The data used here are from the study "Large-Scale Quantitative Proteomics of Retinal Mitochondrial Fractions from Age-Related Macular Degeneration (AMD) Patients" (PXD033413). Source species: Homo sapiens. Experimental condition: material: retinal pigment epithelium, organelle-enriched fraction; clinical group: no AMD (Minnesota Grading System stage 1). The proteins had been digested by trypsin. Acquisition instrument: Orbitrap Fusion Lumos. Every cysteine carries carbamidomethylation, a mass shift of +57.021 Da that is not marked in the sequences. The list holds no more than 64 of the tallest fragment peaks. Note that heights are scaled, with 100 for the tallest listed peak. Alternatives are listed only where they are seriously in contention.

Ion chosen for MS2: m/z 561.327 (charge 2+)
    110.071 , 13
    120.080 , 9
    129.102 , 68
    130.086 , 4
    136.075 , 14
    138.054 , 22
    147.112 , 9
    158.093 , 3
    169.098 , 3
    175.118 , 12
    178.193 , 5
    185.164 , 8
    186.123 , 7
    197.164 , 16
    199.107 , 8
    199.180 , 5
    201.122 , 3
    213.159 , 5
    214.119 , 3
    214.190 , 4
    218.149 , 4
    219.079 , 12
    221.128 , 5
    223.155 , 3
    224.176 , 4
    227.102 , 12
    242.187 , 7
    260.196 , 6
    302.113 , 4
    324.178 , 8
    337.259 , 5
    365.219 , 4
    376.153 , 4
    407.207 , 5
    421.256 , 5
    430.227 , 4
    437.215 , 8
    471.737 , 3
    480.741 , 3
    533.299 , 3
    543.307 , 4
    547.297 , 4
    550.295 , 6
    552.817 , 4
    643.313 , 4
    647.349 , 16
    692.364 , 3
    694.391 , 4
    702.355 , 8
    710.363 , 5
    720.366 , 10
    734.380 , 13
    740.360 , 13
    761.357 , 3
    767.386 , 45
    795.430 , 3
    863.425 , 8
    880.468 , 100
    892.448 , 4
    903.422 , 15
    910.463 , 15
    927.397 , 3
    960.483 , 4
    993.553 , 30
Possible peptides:
* KILGYMQLR (99%)
Modifications: none
Chemical formula: C51H88N14O12S
Calculated mass: 1120.6427 Da
From protein: NADH-ubiquinone oxidoreductase chain 1 (MT-ND1, P03886)
Location: 26-34
Species: Homo sapiens
Fragment ions: 880.468 is y(7), 767.386 is y(6), 993.553 is y(8), 136.075 is imm(Y), 175.118 is y(1), 242.187 is b(2), 710.363 is y(5), 337.259 is b(3)-H2O, 552.817 is prec-NH3²⁺, 547.297 is y(4), 224.176 is b(2)-H2O, 214.190 is a(2), 158.093 is y(1)-NH3
Another precursor seems to contribute: AVEHPSVPESPEFVR [z=3] - 421.256 is y(3), 437.215 is b(4), 550.295 is y(4), 647.349 is y(5), 720.366 is b(7), 734.380 is y(6), 863.425 is y(7)